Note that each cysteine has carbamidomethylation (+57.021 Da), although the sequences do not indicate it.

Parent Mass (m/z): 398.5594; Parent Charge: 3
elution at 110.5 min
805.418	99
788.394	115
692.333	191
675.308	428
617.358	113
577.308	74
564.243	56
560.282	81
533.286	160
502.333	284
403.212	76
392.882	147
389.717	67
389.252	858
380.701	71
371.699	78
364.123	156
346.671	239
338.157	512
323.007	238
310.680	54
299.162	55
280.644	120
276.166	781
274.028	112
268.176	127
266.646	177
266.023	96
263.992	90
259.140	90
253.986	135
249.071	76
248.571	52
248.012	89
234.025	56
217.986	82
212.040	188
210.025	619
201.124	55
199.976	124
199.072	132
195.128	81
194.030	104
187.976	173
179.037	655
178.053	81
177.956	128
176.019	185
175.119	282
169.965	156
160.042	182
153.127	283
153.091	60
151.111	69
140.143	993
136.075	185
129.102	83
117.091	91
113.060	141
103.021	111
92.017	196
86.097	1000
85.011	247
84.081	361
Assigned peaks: 175.12: y(1), 276.17: y(2), 389.25: y(3), 195.13: y(3)^2+, 502.33: y(4), 617.36: y(5), 533.29: y(8)^2+, 577.31: b(4), 692.33: b(5), 346.67: b(5)^2+, 805.42: b(6), 403.21: b(6)^2+, 259.14: y(2)-NH3, 268.18: b(2)-NH3, 560.28: b(4)-NH3, 280.64: b(4)-NH3^2+, 675.31: b(5)-NH3, 338.16: b(5)-NH3^2+, 788.39: b(6)-NH3, 392.88: precursor-NH3^3+, 564.24: int RYED, 84.08: imm. K-NH3, 86.10: imm. L/I, 136.08: imm. Y
Shortlist:
  KRYEDLLTR - firm
Formula: C52H88N16O16
Monoisotopic mass: 1192.6564 Da
Intensity explained: 49%
Cleavages seen: 6 of 8
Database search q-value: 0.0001
Protein: Growth/differentiation factor 15 (GDF15, Q99988)
Order not shown by the fragments: R2-E4

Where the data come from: Species listed for the study: Homo sapiens and Mus musculus. Digestion was done with trypsin. Acquisition instrument: Q Exactive.